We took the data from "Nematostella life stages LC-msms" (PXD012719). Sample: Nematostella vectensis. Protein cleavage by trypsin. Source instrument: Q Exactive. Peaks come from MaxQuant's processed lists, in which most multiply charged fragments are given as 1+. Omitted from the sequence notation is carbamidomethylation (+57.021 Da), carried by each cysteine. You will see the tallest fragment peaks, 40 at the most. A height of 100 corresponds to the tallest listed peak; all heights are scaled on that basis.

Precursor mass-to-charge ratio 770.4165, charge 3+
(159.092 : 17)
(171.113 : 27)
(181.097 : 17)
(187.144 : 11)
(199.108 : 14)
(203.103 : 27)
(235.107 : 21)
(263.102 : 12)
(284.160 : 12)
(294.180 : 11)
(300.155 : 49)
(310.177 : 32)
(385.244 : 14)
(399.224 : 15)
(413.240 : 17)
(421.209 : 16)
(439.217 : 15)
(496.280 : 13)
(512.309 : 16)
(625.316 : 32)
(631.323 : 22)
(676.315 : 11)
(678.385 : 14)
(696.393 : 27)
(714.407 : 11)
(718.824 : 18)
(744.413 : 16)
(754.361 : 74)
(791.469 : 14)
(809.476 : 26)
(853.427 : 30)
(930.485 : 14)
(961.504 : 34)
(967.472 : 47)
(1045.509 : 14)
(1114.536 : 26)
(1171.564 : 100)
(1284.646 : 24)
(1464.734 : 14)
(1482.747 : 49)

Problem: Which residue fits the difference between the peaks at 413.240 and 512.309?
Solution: The residue mass of valine (V) is 99.068, which matches the gap of 99.069.

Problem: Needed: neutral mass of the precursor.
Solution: 2308.228 Da, where the mass equals 3 times (m/z − 1.00728).

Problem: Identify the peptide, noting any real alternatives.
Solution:
1. LGEIVTTIPTIGFNVESVEYK (confidence 99%)

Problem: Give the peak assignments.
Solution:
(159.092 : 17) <?>
(171.113 : 27) <b2>
(181.097 : 17) <internal PT-H2O>
(187.144 : 11) <?>
(199.108 : 14) <internal PT>
(203.103 : 27) <internal TT>
(235.107 : 21) <?>
(263.102 : 12) <?>
(284.160 : 12) <?>
(294.180 : 11) <?>
(300.155 : 49) <b3>
(310.177 : 32) <y2>
(385.244 : 14) <a4>
(399.224 : 15) <internal GEIV>
(413.240 : 17) <b4>
(421.209 : 16) <y3-H2O>
(439.217 : 15) <y3>
(496.280 : 13) <?>
(512.309 : 16) <b5>
(625.316 : 32) <y5>
(631.323 : 22) <?>
(676.315 : 11) <?>
(678.385 : 14) <?>
(696.393 : 27) <b7-H2O>
(714.407 : 11) <b7>
(718.824 : 18) <?>
(744.413 : 16) <?>
(754.361 : 74) <y6>
(791.469 : 14) <?>
(809.476 : 26) <b8-H2O>
(853.427 : 30) <y7>
(930.485 : 14) <?>
(961.504 : 34) <?>
(967.472 : 47) <y8>
(1045.509 : 14) <?>
(1114.536 : 26) <y9>
(1171.564 : 100) <y10>
(1284.646 : 24) <y11>
(1464.734 : 14) <y13-H2O>
(1482.747 : 49) <y13>

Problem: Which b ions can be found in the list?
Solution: b2, b3, b4, b5 and b7.

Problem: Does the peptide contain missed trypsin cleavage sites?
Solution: None.